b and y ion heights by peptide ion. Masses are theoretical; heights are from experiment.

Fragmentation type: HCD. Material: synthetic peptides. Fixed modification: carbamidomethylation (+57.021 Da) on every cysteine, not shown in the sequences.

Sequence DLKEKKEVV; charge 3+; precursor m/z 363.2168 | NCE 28
mz[118.086]=100 (y1)
mz[217.155]=11 (y2)
mz[229.118]=22 (b2)
mz[301.697]=6 (y5++)
mz[357.213]=26 (b3)
mz[366.219]=7 (y6++)
mz[371.727]=51 (b6++)
mz[430.266]=100 (y7++)
mz[436.248]=36 (b7++)
mz[474.292]=14 (y4)
mz[485.782]=76 (b8++)
mz[486.808]=38 (y8++)
mz[602.387]=10 (y5)
mz[614.351]=36 (b5)
mz[731.430]=15 (y6)
mz[742.446]=42 (b6)
mz[859.525]=3 (y7)
mz[871.488]=8 (b7)

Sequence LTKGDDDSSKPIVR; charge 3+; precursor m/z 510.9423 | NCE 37
mz[175.119]=15 (y1)
mz[215.139]=5 (b2)
mz[242.666]=12 (y4++)
mz[274.187]=6 (y2)
mz[306.713]=2 (y5++)
mz[343.234]=1 (b3)
mz[350.229]=1 (y6++)
mz[373.172]=1 (b7++)
mz[387.271]=7 (y3)
mz[393.745]=7 (y7++)
mz[400.255]=1 (b4)
mz[451.259]=6 (y8++)
mz[484.324]=100 (y4)
mz[508.772]=8 (y9++)
mz[515.282]=1 (b5)
mz[566.286]=4 (y10++)
mz[594.796]=36 (y11++)
mz[612.419]=10 (y5)
mz[630.309]=1 (b6)
mz[658.844]=26 (y12++)
mz[699.451]=11 (y6)
mz[709.368]=6 (y13++)
mz[745.336]=2 (b7)
mz[786.483]=11 (y7)
mz[832.368]=1 (b8)
mz[901.510]=5 (y8)
mz[919.400]=1 (b9)
mz[1016.537]=4 (y9)
mz[1047.495]=1 (b10)
mz[1131.564]=2 (y10)
mz[1188.585]=11 (y11)

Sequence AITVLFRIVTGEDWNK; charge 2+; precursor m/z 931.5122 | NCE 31
mz[147.113]=37 (y1)
mz[185.128]=18 (b2)
mz[261.156]=55 (y2)
mz[286.176]=25 (b3)
mz[385.245]=17 (b4)
mz[447.235]=35 (y3)
mz[498.329]=8 (b5)
mz[562.262]=19 (y4)
mz[748.326]=20 (y6)
mz[839.452]=14 (y14++)
mz[849.374]=16 (y7)
mz[948.442]=13 (y8)
mz[1013.651]=31 (b9)
mz[1217.627]=9 (y10)
mz[1300.762]=26 (b12)
mz[1364.696]=15 (y11)
mz[1415.789]=100 (b13)
mz[1477.780]=10 (y12)
mz[1601.869]=12 (b14)
mz[1677.896]=9 (y14)
mz[1715.911]=10 (b15)

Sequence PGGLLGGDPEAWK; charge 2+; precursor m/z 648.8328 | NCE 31
mz[147.113]=24 (y1)
mz[155.081]=17 (b2)
mz[212.103]=36 (b3)
mz[325.187]=93 (b4)
mz[333.192]=21 (y2)
mz[404.229]=14 (y3)
mz[438.271]=58 (b5)
mz[486.743]=3 (y9++)
mz[495.293]=10 (b6)
mz[630.325]=91 (y5)
mz[667.341]=52 (b8)
mz[745.352]=6 (y6)
mz[802.373]=20 (y7)
mz[859.394]=100 (y8)
mz[893.436]=11 (b10)
mz[964.473]=13 (b11)
mz[972.479]=56 (y9)
mz[1085.563]=4 (y10)
mz[1142.584]=10 (y11)
mz[1150.553]=4 (b12)
mz[1199.605]=15 (y12)

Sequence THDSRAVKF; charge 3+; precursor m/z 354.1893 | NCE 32
mz[166.086]=100 (y1)
mz[239.114]=79 (b2)
mz[294.181]=21 (y2)
mz[299.141]=22 (b5++)
mz[334.659]=19 (b6++)
mz[354.141]=28 (b3)
mz[354.214]=22 (y6++)
mz[384.193]=18 (b7++)
mz[411.727]=19 (y7++)
mz[480.257]=19 (y8++)
mz[597.274]=11 (b5)
mz[767.379]=14 (b7)
mz[822.447]=21 (y7)

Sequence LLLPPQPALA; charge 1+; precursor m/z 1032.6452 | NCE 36
mz[203.139]=11 (y2)
mz[227.175]=25 (b2)
mz[274.176]=4 (y3)
mz[340.259]=3 (b3)
mz[371.229]=43 (y4)
mz[499.287]=3 (y5)
mz[596.340]=13 (y6)
mz[693.393]=100 (y7)

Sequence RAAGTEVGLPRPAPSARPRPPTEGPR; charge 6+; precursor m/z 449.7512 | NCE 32
mz[175.119]=30 (y1)
mz[228.146]=20 (b2)
mz[229.130]=3 (b5++)
mz[272.172]=5 (y2)
mz[299.183]=33 (b3)
mz[329.193]=13 (y3)
mz[356.204]=62 (b4)
mz[377.198]=8 (y7++)
mz[426.242]=6 (b13+++)
mz[457.252]=35 (b5)
mz[458.236]=14 (y4)
mz[473.260]=7 (y13+++)
mz[503.775]=100 (y9++)
mz[529.290]=33 (y15+++)
mz[581.324]=6 (y16+++)
mz[586.294]=64 (b6)
mz[613.675]=6 (y17+++)
mz[670.377]=10 (y19+++)
mz[742.384]=5 (b8)

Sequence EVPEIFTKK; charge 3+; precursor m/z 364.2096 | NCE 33
mz[147.113]=100 (y1)
mz[229.118]=10 (b2)
mz[262.166]=10 (y4++)
mz[275.208]=72 (y2)
mz[318.708]=3 (y5++)
mz[376.255]=87 (y3)
mz[383.229]=3 (y6++)
mz[431.755]=46 (y7++)
mz[523.324]=100 (y4)
mz[636.408]=76 (y5)
mz[765.451]=73 (y6)

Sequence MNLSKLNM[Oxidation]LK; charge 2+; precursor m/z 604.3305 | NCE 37
mz[147.113]=38 (y1)
mz[246.091]=100 (b2)
mz[260.197]=10 (y2)
mz[359.175]=11 (b3)
mz[381.731]=3 (y6++)
mz[407.232]=10 (y3)
mz[425.247]=8 (y7++)
mz[446.207]=3 (b4)
mz[481.789]=5 (y8++)
mz[521.275]=17 (y4)
mz[538.810]=6 (y9++)
mz[574.302]=3 (b5)
mz[634.359]=26 (y5)
mz[687.386]=3 (b6)
mz[762.454]=11 (y6)
mz[801.429]=3 (b7)
mz[849.486]=29 (y7)
mz[948.464]=1 (b8)
mz[962.570]=10 (y8)
mz[1076.613]=3 (y9)

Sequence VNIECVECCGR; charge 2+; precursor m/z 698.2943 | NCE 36
mz[175.119]=11 (y1)
mz[214.119]=100 (b2)
mz[232.140]=8 (y2)
mz[327.203]=12 (b3)
mz[392.171]=9 (y3)
mz[456.245]=1 (b4)
mz[552.202]=33 (y4)
mz[681.244]=49 (y5)
mz[780.313]=37 (y6)
mz[940.343]=80 (y7)
mz[1069.386]=79 (y8)
mz[1182.470]=32 (y9)
mz[1296.513]=5 (y10)

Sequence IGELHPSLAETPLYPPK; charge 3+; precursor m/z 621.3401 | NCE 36
mz[147.113]=6 (y1)
mz[171.113]=6 (b2)
mz[244.166]=24 (y2)
mz[300.155]=4 (b3)
mz[341.218]=100 (y3)
mz[357.713]=10 (y6++)
mz[367.695]=2 (b7++)
mz[408.237]=1 (y7++)
mz[413.239]=1 (b4)
mz[424.237]=1 (b8++)
mz[459.756]=1 (b9++)
mz[504.282]=14 (y4)
mz[550.298]=16 (b5)
mz[617.366]=2 (y5)
mz[623.327]=1 (b12++)
mz[647.351]=1 (b6)
mz[656.861]=1 (y12++)
mz[714.419]=16 (y6)
mz[725.390]=1 (y13++)
mz[734.383]=5 (b7)
mz[815.466]=3 (y7)
mz[847.467]=4 (b8)
mz[874.965]=1 (y16++)
mz[918.504]=7 (b9)
mz[944.509]=2 (y8)
mz[1015.546]=1 (y9)
mz[1047.547]=6 (b10)
mz[1148.595]=2 (b11)
mz[1215.662]=1 (y11)
mz[1245.647]=2 (b12)
mz[1312.715]=4 (y12)

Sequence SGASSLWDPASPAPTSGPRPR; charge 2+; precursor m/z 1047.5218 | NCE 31
mz[175.119]=1 (y1)
mz[272.172]=1 (y2)
mz[503.246]=2 (b6)
mz[518.288]=1 (y10++)
mz[561.804]=2 (y11++)
mz[582.347]=1 (y5)
mz[645.849]=100 (y13++)
mz[689.325]=1 (b7)
mz[804.352]=5 (b8)
mz[867.480]=2 (y8)
mz[1035.569]=2 (y10)
mz[1059.474]=1 (b11)
mz[1122.601]=1 (y11)
mz[1290.691]=9 (y13)

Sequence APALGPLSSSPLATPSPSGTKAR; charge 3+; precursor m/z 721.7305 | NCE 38
mz[169.097]=26 (b2)
mz[175.119]=25 (y1)
mz[240.134]=24 (b3)
mz[246.156]=4 (y2)
mz[310.180]=3 (y6++)
mz[353.218]=7 (b4)
mz[358.706]=28 (y7++)
mz[402.222]=8 (y8++)
mz[410.240]=5 (b5)
mz[450.749]=9 (y9++)
mz[501.272]=5 (y10++)
mz[532.320]=9 (y5)
mz[619.352]=15 (y6)
mz[620.377]=6 (b7)
mz[707.409]=5 (b8)
mz[716.405]=41 (y7)
mz[803.437]=17 (y8)
mz[881.473]=19 (b10)
mz[900.490]=100 (y9)
mz[1001.537]=16 (y10)
mz[1072.575]=11 (y11)
mz[1282.711]=9 (y13)

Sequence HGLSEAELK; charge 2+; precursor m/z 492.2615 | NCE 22
mz[147.113]=30 (y1)
mz[195.088]=39 (b2)
mz[260.197]=100 (y2)
mz[308.172]=19 (b3)
mz[362.667]=5 (b7++)
mz[389.239]=3 (y3)
mz[395.204]=3 (b4)
mz[419.209]=2 (b8++)
mz[460.277]=17 (y4)
mz[524.246]=15 (b5)
mz[589.319]=3 (y5)
mz[595.283]=7 (b6)
mz[676.351]=19 (y6)
mz[724.326]=94 (b7)
mz[789.435]=26 (y7)
mz[837.410]=31 (b8)
mz[846.457]=64 (y8)